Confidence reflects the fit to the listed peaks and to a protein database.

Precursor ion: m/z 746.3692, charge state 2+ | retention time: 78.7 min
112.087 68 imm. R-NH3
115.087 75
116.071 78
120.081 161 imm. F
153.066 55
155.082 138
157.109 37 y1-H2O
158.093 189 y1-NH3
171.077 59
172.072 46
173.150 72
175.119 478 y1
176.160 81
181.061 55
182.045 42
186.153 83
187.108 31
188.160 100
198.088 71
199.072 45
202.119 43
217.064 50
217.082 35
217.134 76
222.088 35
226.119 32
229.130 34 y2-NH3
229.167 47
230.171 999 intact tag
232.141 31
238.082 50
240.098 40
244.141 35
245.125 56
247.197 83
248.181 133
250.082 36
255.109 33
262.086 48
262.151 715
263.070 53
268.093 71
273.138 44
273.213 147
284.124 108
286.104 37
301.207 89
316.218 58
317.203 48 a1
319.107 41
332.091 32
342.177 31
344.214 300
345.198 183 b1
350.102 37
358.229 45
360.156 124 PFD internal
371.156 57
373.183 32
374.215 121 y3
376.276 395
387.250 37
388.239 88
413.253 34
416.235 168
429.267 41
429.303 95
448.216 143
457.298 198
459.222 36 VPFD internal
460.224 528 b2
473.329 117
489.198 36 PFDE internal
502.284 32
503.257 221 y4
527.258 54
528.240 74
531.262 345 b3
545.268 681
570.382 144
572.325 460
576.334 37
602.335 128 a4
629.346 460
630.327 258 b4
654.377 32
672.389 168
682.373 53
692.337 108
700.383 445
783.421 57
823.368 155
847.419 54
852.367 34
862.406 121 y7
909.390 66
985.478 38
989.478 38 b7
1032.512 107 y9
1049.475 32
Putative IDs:
#1 (+229.16)-DDAVPFDEQAR, 99%
Mods: a TMT 6/10/11-plex tag on the N-terminus
Theoretical neutral mass: 1490.7204 Da
Mass error: +2.3 ppm
Explained intensity: 34%
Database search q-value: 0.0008
Order not fixed by the main ion series: P5-D7, Q9-A10

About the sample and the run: Derived from Emiliania huxleyi. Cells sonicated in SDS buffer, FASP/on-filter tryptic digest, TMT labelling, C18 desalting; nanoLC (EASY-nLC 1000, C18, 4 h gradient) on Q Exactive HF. enzyme=trypsin. Spectra were acquired by HCD fragmentation; the instrument was Q Exactive HF.